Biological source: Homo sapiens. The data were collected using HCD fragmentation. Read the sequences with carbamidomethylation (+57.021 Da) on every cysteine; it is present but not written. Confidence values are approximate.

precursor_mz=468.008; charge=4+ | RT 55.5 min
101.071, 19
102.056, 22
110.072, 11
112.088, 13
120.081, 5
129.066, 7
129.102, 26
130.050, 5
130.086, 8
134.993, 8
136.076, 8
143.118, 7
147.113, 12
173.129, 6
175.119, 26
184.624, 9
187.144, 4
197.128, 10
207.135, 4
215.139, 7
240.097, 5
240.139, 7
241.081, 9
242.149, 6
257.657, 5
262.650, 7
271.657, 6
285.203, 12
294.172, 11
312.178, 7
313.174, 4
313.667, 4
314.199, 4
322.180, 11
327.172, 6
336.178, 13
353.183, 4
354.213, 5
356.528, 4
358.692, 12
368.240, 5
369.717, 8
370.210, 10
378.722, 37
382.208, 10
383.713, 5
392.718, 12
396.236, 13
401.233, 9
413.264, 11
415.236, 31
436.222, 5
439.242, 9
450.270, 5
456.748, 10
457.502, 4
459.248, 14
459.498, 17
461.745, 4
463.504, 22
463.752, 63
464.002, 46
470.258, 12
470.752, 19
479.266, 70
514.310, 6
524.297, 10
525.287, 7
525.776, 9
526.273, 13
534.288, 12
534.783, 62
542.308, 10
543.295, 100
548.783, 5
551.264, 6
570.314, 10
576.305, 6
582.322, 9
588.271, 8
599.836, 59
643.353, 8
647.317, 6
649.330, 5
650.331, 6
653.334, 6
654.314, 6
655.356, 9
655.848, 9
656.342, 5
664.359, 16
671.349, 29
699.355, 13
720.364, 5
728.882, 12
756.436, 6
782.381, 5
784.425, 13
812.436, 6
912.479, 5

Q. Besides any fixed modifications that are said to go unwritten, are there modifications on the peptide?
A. No, nothing to report.

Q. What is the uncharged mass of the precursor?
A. Subtract 1.00728 from the m/z and multiply the result by 4: 1868.003 Da.

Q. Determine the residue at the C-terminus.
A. Arginine, written R.

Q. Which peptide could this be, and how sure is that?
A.
1) RKQEELQQLEQQRR (confidence 99%)

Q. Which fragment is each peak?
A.
y8^2	543.295
y7^2	479.266
precursor-NH3^4	463.752
y8-NH3^2	534.783
y9^2	599.836
precursor-NH3^4 iso1	464.002
y6^2	415.236
b5	671.349
y1	175.119
precursor-H2O^4	463.504
immonium E	102.056
y7-NH3^2	470.752
immonium Q	101.071
y10^2	664.359
b6	784.425
b5^2	336.178
immonium R-NH3	112.088
b3-NH3	396.236
y5-NH3	699.355
y7-H2O^2	470.258
y5^2	358.692
y11^2	728.882
y8-H2O^2	534.288
b2	285.203
b6^2	392.718
y4^2	294.172
b3	413.264
internal LQQ	370.210
b7^2	456.748
b4	542.308
b4-H2O	524.297
y4-NH3	570.314
y10-NH3^2	655.848
y10-H2O^2	655.356
a5	643.353
b4-NH3	525.287
b4-H2O^2	262.650
a6	756.436
b4^2	271.657
a4	514.310
internal LQ	242.149
b5-H2O^2	327.172
y6-NH3	812.436
b5-H2O	653.334
b5-NH3	654.314
b7	912.479
y11-NH3^2	720.364
b6-H2O^2	383.713
y2-NH3	314.199
b3^2	207.135

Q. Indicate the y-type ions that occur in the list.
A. y1, y4, y5, y6, y7, y8, y9, y10 and y11.

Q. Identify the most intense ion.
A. The peak at m/z 543.295 is the ion y8^2, which here means the last 8 residues (QQLEQQRR), charge 2+.

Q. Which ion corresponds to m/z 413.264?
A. For m/z 413.264, the assignment is b3: the first 3 residues (RKQ), charge 1+.

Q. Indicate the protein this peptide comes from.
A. Plectin (PLEC, Q15149), residues 2705 to 2718.